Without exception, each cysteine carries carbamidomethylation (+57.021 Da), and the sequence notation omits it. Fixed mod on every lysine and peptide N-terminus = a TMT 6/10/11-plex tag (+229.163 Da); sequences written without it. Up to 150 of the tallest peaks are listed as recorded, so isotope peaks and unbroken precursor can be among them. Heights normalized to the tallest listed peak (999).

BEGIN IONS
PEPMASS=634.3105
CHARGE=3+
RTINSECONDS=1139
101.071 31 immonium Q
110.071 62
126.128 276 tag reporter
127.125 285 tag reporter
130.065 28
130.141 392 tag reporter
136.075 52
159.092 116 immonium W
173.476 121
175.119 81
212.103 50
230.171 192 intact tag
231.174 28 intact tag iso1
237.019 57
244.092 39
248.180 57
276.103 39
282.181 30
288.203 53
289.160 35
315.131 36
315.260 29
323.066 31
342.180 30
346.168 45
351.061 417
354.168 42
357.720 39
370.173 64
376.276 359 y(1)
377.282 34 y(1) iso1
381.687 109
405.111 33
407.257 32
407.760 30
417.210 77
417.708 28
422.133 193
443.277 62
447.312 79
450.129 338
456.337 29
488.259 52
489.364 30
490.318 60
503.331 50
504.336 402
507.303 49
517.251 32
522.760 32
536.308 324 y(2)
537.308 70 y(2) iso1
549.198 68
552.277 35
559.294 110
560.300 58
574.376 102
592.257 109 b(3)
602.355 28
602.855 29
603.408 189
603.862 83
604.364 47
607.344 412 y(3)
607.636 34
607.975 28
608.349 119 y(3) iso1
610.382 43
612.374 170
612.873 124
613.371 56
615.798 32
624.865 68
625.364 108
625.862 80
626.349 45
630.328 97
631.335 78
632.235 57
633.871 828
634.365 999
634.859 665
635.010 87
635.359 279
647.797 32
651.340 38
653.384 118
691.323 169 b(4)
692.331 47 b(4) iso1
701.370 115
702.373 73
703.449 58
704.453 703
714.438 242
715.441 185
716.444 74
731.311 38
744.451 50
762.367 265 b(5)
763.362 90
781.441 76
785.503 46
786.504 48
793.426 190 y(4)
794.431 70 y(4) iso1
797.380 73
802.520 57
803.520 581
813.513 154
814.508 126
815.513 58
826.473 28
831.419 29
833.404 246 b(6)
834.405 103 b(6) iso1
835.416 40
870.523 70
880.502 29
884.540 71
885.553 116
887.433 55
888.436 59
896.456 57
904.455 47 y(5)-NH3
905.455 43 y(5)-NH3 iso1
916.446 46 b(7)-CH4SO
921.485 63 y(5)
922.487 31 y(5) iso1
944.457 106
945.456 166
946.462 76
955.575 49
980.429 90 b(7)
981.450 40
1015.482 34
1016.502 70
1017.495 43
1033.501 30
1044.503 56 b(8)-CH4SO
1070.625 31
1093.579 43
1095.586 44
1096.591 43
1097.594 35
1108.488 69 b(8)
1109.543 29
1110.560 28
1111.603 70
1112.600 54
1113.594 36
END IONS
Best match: DSCVAAM[Oxidation]QWACK - 0.99
Calculated mass: 1899.9047 Da; Precursor error: +2.6 ppm; Intensity explained: 26%; Bonds covered: 9 of 11; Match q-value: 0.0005; Source protein: Elongation factor Tu, chloroplastic (CHLRE_12g516200v5, A8JHX9); Residues: 664-675; Taxon: Chlamydomonas reinhardtii; Residues whose order the peaks leave open: D1-C3

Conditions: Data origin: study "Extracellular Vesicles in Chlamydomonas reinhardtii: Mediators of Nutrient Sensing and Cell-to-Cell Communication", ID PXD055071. Source species: Chlamydomonas reinhardtii. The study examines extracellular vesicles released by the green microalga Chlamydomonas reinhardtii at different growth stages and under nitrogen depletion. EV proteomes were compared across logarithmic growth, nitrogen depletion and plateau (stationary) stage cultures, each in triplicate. Recorded for this sample: material: extracellular vesicles from culture medium. Cleaved with trypsin. Mass spectrometer Orbitrap Fusion, fragmentation HCD.